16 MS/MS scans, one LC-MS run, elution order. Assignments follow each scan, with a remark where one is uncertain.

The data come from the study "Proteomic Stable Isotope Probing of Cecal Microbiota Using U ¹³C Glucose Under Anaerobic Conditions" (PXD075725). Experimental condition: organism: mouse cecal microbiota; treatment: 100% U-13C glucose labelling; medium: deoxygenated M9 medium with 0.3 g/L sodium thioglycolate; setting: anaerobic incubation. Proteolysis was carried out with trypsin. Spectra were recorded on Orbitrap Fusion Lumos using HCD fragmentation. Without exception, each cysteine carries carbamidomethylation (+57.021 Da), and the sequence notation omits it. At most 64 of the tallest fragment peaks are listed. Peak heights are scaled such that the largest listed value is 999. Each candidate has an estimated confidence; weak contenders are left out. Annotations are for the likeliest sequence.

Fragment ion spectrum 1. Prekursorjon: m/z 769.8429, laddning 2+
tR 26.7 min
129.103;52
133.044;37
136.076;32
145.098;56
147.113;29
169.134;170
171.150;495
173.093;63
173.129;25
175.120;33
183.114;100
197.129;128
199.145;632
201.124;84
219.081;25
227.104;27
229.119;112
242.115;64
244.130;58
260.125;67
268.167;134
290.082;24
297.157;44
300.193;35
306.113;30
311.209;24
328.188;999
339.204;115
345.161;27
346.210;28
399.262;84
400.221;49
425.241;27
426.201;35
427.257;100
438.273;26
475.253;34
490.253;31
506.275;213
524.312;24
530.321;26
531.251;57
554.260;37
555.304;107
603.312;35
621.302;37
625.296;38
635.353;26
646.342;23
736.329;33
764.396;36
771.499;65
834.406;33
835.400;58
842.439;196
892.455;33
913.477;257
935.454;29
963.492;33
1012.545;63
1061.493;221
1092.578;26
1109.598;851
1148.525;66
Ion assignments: {"y1 +R": 175.12, "y4 +PAY": 506.28, "y5 +D": 621.30, "y6 +D": 736.33, "y7 +V": 835.40, "y9 +PE": 1061.49, "y9++": 531.25, "y10 +S": 1148.53, "b2 +TA": 173.09, "b3 +S": 260.13, "b3-H2O": 242.12, "a2": 145.10, "imm Y": 136.08}
Top candidate: TASMSPEVDDPAYR
Estimated confidence: high, 90%
Competing matches: none

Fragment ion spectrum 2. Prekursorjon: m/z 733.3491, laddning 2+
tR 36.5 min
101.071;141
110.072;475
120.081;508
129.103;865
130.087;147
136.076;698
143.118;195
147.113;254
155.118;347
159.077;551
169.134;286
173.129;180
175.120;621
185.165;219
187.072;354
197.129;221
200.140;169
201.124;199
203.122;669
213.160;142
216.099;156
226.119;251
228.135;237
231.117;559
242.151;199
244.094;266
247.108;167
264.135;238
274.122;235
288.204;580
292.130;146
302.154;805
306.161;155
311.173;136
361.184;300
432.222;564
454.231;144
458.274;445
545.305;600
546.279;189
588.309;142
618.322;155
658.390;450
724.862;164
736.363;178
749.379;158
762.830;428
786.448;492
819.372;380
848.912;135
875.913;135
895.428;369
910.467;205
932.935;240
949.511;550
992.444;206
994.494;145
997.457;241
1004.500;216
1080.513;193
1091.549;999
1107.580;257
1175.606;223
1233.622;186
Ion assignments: {"y1 +R": 175.12, "y3 +GE": 361.18, "y4 +A": 432.22, "y5 +I": 545.31, "y6 +I": 658.39, "y7 +Q": 786.45, "y8 +Y": 949.51, "y10 +GT": 1107.58, "b2 +DA": 187.07, "b3 +G": 244.09, "a2": 159.08, "a3": 216.10, "int. IAG": 242.15, "imm Q": 101.07, "imm Y": 136.08}
Top candidate: DAGDGTYQIIAGER
Estimated confidence: very high, 99%
Competing matches: none

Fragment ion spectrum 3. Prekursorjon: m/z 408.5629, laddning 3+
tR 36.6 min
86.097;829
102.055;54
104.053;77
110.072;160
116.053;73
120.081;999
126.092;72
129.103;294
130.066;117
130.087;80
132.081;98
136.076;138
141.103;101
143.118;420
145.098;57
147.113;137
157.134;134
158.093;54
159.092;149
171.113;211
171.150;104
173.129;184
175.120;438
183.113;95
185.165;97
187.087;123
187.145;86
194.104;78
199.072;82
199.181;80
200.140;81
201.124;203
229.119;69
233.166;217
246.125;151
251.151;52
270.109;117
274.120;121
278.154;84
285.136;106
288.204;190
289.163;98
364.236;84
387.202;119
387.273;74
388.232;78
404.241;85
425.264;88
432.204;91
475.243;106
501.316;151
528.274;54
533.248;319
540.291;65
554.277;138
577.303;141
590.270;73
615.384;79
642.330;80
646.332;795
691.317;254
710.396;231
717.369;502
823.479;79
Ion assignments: {"y1 +R": 175.12, "y2 +L": 288.20, "y3 +H": 425.26, "y4 +D": 540.29, "y6 +GL": 710.40, "y7 +L": 823.48, "b2 +ID": 229.12, "y1-NH3": 158.09, "a2": 201.12, "imm L/I": 86.10, "imm H": 110.07}
Top candidate: IDTALGLDHLR
Estimated confidence: very high, 99%
Competing matches: none

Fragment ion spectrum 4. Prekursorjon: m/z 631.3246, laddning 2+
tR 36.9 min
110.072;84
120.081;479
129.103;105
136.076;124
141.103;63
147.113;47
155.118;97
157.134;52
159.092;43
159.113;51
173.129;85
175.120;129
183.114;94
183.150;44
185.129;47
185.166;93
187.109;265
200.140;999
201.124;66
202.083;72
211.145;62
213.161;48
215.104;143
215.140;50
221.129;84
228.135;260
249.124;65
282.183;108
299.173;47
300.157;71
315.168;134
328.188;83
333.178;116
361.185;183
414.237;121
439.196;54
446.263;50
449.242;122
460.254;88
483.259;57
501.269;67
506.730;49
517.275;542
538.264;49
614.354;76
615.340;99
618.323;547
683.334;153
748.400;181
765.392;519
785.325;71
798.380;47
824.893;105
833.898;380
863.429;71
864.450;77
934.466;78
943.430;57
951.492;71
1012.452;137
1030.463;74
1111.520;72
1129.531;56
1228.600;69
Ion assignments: {"y1 +K": 147.11, "y4 +YNN": 538.26, "y6 +PI": 748.40, "y7 +D": 863.43, "y8 +A": 934.47, "b2 +DV": 215.10, "b3 +L": 328.19, "y1-H2O": 129.10, "a2": 187.11, "imm Y": 136.08}
Top candidate: DVLADPIYNNK
Estimated confidence: low, 45%
Competing matches: DVLADPLYNNK (low, 45%)
Mass alone cannot separate the I and L versions.
Likely interfering peptide: NIATEHGGYSVFTGVGER, 3+, precursor 631.97. Ions: y1 175.12, b2 228.14, b3 299.17, y3 361.19, y4 460.25, y5 517.28, y6 618.32, y7 765.39, b9 943.43, y9 951.49, b10 1030.46, b11 1129.53, y12 1228.60

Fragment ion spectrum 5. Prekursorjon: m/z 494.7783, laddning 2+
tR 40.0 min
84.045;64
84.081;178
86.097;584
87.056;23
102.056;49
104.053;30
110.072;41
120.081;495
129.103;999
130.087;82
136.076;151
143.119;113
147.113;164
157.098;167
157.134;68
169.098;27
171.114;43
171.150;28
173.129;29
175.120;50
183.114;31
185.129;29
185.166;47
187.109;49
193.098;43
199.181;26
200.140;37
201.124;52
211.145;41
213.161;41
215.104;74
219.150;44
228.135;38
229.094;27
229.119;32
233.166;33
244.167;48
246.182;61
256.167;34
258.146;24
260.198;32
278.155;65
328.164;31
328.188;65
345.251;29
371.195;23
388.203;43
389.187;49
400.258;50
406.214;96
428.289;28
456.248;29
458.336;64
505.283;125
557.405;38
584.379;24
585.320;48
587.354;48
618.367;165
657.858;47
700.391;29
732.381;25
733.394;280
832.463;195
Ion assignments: {"y1 +K": 147.11, "y2 +M": 278.16, "y3 +Q": 406.21, "y4 +V": 505.28, "y5 +L": 618.37, "y6 +D": 733.39, "y7 +V": 832.46, "b2 +GV": 157.10, "b3 +V": 256.17, "b4 +D": 371.20, "y1-NH3": 130.09, "y3-H2O": 388.20, "y3-NH3": 389.19, "a2": 129.10, "int. LV-CO": 185.17, "int. VD-CO": 187.11, "int. VQ-CO": 200.14, "int. DL-CO": 201.12, "int. LV": 213.16, "int. VD": 215.10, "int. VQ": 228.14, "int. DL": 229.12, "int. VDL": 328.19, "int. DLVQ": 456.25, "imm Q-NH3": 84.05, "imm K-NH3": 84.08, "imm L/I": 86.10, "imm M": 104.05}
Top candidate: GVVDLVQMK
Estimated confidence: very high, 99%
Competing matches: none

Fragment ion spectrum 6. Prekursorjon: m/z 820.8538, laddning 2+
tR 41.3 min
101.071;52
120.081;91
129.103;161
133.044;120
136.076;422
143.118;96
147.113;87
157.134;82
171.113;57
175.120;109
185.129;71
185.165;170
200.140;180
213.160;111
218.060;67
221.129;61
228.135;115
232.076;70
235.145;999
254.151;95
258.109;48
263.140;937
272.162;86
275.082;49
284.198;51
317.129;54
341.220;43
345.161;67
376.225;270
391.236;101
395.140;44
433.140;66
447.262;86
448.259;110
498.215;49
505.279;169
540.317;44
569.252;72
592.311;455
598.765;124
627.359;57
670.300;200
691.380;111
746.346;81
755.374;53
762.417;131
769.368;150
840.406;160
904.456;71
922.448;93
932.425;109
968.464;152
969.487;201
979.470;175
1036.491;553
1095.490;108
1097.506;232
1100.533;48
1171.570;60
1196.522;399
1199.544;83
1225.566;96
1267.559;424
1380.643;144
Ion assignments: {"y1 +R": 175.12, "y6": 746.35, "y7 +W": 932.43, "y8 +Y": 1095.49, "b4": 433.14, "imm Q": 101.07, "imm Y": 136.08}
Top candidate: MADDIYWAENEQR
Estimated confidence: high, 90%
Competing matches: none

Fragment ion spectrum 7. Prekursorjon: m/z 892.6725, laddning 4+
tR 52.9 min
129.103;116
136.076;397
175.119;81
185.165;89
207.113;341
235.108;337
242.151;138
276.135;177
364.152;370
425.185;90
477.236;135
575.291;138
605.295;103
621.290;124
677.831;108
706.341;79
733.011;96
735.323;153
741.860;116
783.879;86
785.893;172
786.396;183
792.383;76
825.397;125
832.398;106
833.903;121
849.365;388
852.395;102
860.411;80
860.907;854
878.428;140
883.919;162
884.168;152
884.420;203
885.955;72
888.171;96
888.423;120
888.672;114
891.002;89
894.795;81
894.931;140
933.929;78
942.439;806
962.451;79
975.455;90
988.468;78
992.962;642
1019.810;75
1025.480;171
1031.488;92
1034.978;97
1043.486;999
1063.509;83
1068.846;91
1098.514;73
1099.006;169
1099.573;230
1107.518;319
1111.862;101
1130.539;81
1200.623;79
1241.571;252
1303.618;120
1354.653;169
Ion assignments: {"y1 +R": 175.12, "y5": 575.29, "y6 +C": 735.32, "y7 +N": 849.37, "y7++": 425.19, "y8 +I": 962.45, "y14++": 832.40, "y15++ +G": 860.91, "y16++ +Y": 942.44, "y17++ +T": 992.96, "y18++ +T": 1043.49, "y19++ +Q": 1107.52, "y25+++": 988.47, "y27+++ +LQ": 1068.85, "y28+++ +E": 1111.86, "b2 +YA": 235.11, "b3 +E": 364.15, "b4 +L": 477.24, "b5 +Q": 605.30, "b6 +T": 706.34, "b10": 1241.57, "b10++": 621.29, "b11 +L": 1354.65, "b11++": 677.83, "b12++ +Q": 741.86, "b13++ +T": 792.38, "b22++": 1303.62, "y15-NH3++": 852.40, "y16-NH3++": 933.93, "y18-NH3++": 1034.98, "y19-H2O++": 1098.51, "y19-NH3++": 1099.01, "b14-H2O++": 833.90, "a2": 207.11, "prec-H2O++++": 888.17, "prec-NH3++++": 888.42, "int. LQ": 242.15, "imm Y": 136.08, "prec-NH3++++ isotope": 888.67}
Top candidate: YAELQTKYDELQTTYGSTREDLINCNANTR
Estimated confidence: very high, 99%
Competing matches: none

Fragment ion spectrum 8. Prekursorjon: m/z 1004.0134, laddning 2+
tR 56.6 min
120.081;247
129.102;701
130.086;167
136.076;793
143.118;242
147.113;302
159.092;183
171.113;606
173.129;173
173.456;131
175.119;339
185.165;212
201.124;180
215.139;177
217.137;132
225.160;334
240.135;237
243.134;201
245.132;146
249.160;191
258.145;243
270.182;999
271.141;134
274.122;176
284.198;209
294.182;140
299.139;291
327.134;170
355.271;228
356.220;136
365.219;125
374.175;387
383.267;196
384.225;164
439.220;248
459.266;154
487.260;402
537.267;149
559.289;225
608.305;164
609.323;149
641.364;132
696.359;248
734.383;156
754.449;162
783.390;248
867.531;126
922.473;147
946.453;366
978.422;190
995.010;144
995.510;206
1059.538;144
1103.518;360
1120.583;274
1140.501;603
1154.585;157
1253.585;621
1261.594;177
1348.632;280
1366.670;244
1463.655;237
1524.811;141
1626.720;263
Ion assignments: {"y1 +K": 147.11, "y2 +F": 294.18, "y3 +A": 365.22, "y5 +GD": 537.27, "y6 +A": 608.31, "y11": 1140.50, "y12 +L": 1253.59, "y13 +I": 1366.67, "b2 +EK": 258.15, "b6": 641.36, "b7 +I": 754.45, "b8 +L": 867.53, "y1-H2O": 129.10, "y1-NH3": 130.09, "b2-H2O": 240.14, "prec-H2O++": 995.01, "prec-NH3++": 995.51, "int. GVN": 271.14, "int. ILG": 284.20, "int. GVNL": 384.23, "imm F": 120.08}
Top candidate: EKGVNLILGTDCVAGDAFK
Estimated confidence: very high, 99%
Competing matches: none

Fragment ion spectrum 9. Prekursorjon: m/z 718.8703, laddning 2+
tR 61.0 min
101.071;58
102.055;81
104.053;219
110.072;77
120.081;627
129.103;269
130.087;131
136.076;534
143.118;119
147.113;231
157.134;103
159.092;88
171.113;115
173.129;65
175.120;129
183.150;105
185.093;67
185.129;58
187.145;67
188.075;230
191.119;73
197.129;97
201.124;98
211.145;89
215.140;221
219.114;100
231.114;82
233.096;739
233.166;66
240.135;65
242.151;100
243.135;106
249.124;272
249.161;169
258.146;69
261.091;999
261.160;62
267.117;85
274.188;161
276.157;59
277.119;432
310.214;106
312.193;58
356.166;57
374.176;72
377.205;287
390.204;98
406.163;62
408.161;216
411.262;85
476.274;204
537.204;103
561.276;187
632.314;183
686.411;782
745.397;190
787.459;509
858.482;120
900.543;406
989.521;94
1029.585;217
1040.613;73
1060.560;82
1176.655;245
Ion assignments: {"y1 +K": 147.11, "y2 +E": 276.16, "y3 +T": 377.21, "y4 +V": 476.27, "y6 +PI": 686.41, "y7 +T": 787.46, "y8 +I": 900.54, "y9 +E": 1029.59, "y10 +F": 1176.66, "b2 +ME": 261.09, "b3 +F": 408.16, "b4 +E": 537.20, "y1-H2O": 129.10, "y1-NH3": 130.09, "y2-H2O": 258.15, "a2": 233.10, "int. VT-CO": 173.13, "int. PI-CO": 183.15, "int. IT-CO": 187.15, "int. IT-H2O": 197.13, "int. VT": 201.12, "int. PI": 211.15, "int. IT": 215.14, "int. EI": 243.14, "int. EF-CO": 249.12, "int. EF": 277.12, "int. PIV": 310.21, "int. ITP": 312.19, "int. FEI": 390.20, "int. EFE": 406.16, "int. TPIV": 411.26, "imm E": 102.06, "imm M": 104.05, "imm F": 120.08}
Top candidate: MEFEITPIVTEK
Estimated confidence: very high, 99%
Competing matches: none
Likely interfering peptide: EMLAMILAGGQGSR, 2+, precursor 717.36. Ions: y1 175.12, b3 374.18, y6 561.28, y7 632.31, y8 745.40, y9 858.48, y10 989.52, y11 1060.56

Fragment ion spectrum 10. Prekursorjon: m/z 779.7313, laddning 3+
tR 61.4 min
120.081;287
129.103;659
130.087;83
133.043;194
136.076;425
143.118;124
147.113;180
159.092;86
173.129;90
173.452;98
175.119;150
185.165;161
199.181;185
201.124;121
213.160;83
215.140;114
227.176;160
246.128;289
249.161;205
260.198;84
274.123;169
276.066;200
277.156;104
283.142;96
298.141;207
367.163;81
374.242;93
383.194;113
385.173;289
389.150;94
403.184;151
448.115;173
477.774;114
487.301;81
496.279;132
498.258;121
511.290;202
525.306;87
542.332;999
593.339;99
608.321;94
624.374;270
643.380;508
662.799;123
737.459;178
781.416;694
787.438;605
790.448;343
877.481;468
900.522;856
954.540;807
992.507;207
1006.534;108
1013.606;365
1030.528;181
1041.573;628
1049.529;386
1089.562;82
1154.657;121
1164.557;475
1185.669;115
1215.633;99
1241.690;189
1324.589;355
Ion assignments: {"y1 +K": 147.11, "y2 +L": 260.20, "y3 +N": 374.24, "y5 +PA": 542.33, "y6 +T": 643.38, "y7 +F": 790.45, "y8 +S": 877.48, "y9 +D": 992.51, "y10 +G": 1049.53, "y11 +D": 1164.56, "y12 +C": 1324.59, "y12++": 662.80, "b2 +YL": 277.16, "b7": 787.44, "b8 +I": 900.52, "b9 +I": 1013.61, "y1-H2O": 129.10, "y1-NH3": 130.09, "y5-NH3": 525.31, "a2": 249.16, "int. II-CO": 199.18, "int. II": 227.18, "int. IC-CO": 246.13, "int. IC": 274.12, "int. CD": 276.07, "int. PAN": 283.14, "int. PDGI": 383.19, "int. ICD": 389.15, "int. CDGD": 448.12, "int. PDGII": 496.28, "imm F": 120.08, "imm C(cam)": 133.04, "imm Y": 136.08}
Top candidate: YLKPDGIIICDGDSFTPANLK
Estimated confidence: very high, 99%
Competing matches: none
Likely interfering peptide: DSISLSPEQLAQLR, 2+, precursor 778.92. Ions: y1 175.12, b4 403.18, y4 487.30, y8 954.54, y9 1041.57, y10 1154.66, y11 1241.69

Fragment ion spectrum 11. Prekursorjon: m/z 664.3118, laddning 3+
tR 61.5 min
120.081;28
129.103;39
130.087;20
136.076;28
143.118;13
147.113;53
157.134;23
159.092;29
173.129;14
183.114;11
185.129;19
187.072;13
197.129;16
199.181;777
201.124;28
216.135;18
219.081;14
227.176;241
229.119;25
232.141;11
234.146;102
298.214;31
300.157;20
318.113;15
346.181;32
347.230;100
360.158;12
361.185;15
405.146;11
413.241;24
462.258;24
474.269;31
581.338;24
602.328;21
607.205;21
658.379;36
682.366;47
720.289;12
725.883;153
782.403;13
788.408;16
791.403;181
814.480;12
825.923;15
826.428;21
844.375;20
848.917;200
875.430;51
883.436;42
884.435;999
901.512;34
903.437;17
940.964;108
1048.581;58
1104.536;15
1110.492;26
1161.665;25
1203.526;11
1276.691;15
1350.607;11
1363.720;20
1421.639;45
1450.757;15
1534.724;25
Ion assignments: {"y2 +GR": 232.14, "y3 +E": 361.19, "y4 +I": 474.27, "y5 +Q": 602.33, "y6 +W": 788.41, "y7 +D": 903.44, "b7": 844.38, "b10 +PFD": 1203.53, "imm F": 120.08, "imm Y": 136.08, "imm W": 159.09}
Top candidate: NPNAHFYPFDWQIEGR
Estimated confidence: high, 90%
Competing matches: none

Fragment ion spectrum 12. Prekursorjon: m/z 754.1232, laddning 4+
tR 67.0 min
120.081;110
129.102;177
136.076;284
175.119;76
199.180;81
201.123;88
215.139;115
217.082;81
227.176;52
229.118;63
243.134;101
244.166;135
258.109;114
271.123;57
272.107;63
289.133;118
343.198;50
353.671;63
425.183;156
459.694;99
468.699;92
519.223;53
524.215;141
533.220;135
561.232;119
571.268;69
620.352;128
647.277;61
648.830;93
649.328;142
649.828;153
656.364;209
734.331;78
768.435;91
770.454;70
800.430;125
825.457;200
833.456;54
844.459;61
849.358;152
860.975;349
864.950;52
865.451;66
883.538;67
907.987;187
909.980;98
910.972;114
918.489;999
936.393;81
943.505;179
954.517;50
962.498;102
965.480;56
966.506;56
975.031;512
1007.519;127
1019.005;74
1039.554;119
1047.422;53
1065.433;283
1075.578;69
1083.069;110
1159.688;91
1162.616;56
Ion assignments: {"y2 +PK": 244.17, "y6": 770.45, "y7 +I": 883.54, "y9 +YI": 1159.69, "y12++ +NYV": 768.44, "y13++ +N": 825.46, "y14++ +A": 860.98, "y15++ +D": 918.49, "y16++ +I": 975.03, "y17++ +E": 1039.55, "y18++ +S": 1083.07, "b2 +CK": 289.13, "b4++ +PA": 229.12, "b6 +GG": 571.27, "b7 +Y": 734.33, "b8 +D": 849.36, "b8++": 425.18, "b9 +S": 936.39, "b9++": 468.70, "b10 +E": 1065.43, "b10++": 533.22, "b12++ +ID": 647.28, "y1-H2O": 129.10, "y15-NH3++": 909.98, "b2-H2O": 271.12, "b2-NH3": 272.11, "b9-H2O++": 459.69, "b10-H2O": 1047.42, "b10-H2O++": 524.22, "int. II-CO": 199.18, "int. EI-CO": 215.14, "int. SE": 217.08, "int. II": 227.18, "int. EI": 243.13, "int. PAGGYD": 561.23, "imm Y": 136.08}
Top candidate: CKPAGGYDSEIDANNYVYIILQREPK
Estimated confidence: very high, 99%
Competing matches: none
Likely interfering peptide: AGNTSLEEVVM(+15.99)ALR, 2+, precursor 753.38. Ions: y1 175.12, y7 833.46, y8 962.50, y9 1075.58, y10 1162.62

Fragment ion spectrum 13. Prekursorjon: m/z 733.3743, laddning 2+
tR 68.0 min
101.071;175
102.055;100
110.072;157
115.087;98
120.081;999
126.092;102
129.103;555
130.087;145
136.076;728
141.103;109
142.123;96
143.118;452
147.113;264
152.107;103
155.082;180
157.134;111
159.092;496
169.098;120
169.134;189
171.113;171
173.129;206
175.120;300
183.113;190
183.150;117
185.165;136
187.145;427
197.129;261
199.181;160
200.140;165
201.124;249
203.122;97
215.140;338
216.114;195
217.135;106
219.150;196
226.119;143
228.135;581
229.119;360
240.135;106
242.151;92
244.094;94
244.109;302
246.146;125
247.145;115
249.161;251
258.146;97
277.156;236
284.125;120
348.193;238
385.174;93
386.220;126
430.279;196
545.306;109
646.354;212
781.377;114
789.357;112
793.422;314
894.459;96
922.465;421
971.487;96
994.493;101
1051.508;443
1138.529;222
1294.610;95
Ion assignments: {"y1 +K": 147.11, "y6": 781.38, "y7 +L": 894.46, "y9 +DE": 1138.53, "b2 +LT": 215.14, "y1-H2O": 129.10, "y1-NH3": 130.09, "y2-NH3": 258.15, "b2-H2O": 197.13, "a2": 187.15, "imm Q": 101.07, "imm E": 102.06, "imm Y": 136.08}
Top candidate: LTIDELDDYLQK
Estimated confidence: high, 90%
Competing matches: none
Likely interfering peptide: GIGWEEFTDAAIR, 2+, precursor 732.86. Ions: b2 171.11, y1 175.12, b3 228.14, y4 430.28, y5 545.31, y6 646.35, y7 793.42, y8 922.47, y9 1051.51, y11 1294.61

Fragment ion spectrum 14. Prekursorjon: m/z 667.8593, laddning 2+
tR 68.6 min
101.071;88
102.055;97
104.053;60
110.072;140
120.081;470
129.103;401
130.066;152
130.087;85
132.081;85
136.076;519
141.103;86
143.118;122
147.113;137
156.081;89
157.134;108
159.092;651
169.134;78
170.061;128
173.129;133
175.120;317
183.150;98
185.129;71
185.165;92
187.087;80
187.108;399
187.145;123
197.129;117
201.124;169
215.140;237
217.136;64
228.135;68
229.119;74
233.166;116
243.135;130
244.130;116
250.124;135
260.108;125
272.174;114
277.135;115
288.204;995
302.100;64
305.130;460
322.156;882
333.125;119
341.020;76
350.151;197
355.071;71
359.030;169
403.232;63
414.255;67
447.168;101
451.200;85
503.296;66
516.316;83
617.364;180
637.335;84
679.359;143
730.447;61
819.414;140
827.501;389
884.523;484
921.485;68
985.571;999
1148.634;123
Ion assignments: {"y1 +R": 175.12, "y2 +I": 288.20, "y3 +D": 403.23, "y4 +L": 516.32, "y5 +T": 617.36, "y6 +L": 730.45, "y7 +P": 827.50, "y7++": 414.26, "y8 +G": 884.52, "y9 +T": 985.57, "y10 +Y": 1148.63, "b2 +WY": 350.15, "b3 +T": 451.20, "b7": 819.41, "a2": 322.16, "int. LT-CO": 187.15, "int. LT-H2O": 197.13, "int. LD-CO": 201.12, "int. LT": 215.14, "int. LD": 229.12, "imm Y": 136.08, "imm W": 159.09}
Top candidate: WYTGPLTLDIR
Estimated confidence: very high, 99%
Competing matches: none

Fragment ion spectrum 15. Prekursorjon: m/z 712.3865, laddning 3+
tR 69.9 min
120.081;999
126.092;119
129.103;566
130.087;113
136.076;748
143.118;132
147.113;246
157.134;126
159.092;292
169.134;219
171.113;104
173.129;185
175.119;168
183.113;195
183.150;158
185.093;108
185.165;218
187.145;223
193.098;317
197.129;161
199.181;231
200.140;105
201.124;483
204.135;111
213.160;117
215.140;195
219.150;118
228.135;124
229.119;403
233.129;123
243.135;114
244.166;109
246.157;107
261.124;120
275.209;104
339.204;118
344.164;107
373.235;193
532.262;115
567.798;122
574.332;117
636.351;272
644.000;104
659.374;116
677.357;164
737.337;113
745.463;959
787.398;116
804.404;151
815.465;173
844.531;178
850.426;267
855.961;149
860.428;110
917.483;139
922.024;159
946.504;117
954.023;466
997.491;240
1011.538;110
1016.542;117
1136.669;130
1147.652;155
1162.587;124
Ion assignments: {"y1 +K": 147.11, "y3++ +FL": 204.14, "y6 +PIQ": 745.46, "y6++": 373.24, "y7 +V": 844.53, "y14++": 855.96, "y16++ +PV": 954.02, "y16+++": 636.35, "y17++ +D": 1011.54, "b2 +ID": 229.12, "y1-H2O": 129.10, "y1-NH3": 130.09, "y16-CH4SO++": 922.02, "a2": 201.12, "int. PIQ": 339.20, "int. PVM(+15.99)": 344.16, "imm F": 120.08, "imm Y": 136.08}
Top candidate: IDPVM(+15.99)YEGKEIVPIQFLK
Estimated confidence: high, 90%
Competing matches: none

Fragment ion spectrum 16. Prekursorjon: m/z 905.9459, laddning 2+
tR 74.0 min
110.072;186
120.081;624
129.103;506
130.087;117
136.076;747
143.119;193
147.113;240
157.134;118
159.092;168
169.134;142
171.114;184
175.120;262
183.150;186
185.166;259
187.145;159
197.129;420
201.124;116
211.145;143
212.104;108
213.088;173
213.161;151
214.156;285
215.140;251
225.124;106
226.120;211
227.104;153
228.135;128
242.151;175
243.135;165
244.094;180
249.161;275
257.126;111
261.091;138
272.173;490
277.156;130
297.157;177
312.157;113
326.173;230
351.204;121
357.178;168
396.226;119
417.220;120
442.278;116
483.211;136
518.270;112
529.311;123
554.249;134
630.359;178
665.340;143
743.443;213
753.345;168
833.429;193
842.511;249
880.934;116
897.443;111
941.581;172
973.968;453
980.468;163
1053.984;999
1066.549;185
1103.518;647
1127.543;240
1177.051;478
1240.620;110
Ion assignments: {"y1 +K": 147.11, "y3 +FG": 351.20, "y7": 753.35, "y9 +NL": 980.47, "y10 +F": 1127.54, "y11 +L": 1240.62, "b2 +QI": 242.15, "y1-H2O": 129.10, "y1-NH3": 130.09, "b2-NH3": 225.12, "b4-NH3": 483.21, "b5-NH3": 554.25, "a2": 214.16, "prec-NH3++": 897.44, "imm F": 120.08}
Top candidate: QIEEALFNLSAEDFGK
Estimated confidence: high, 90%
Competing matches: none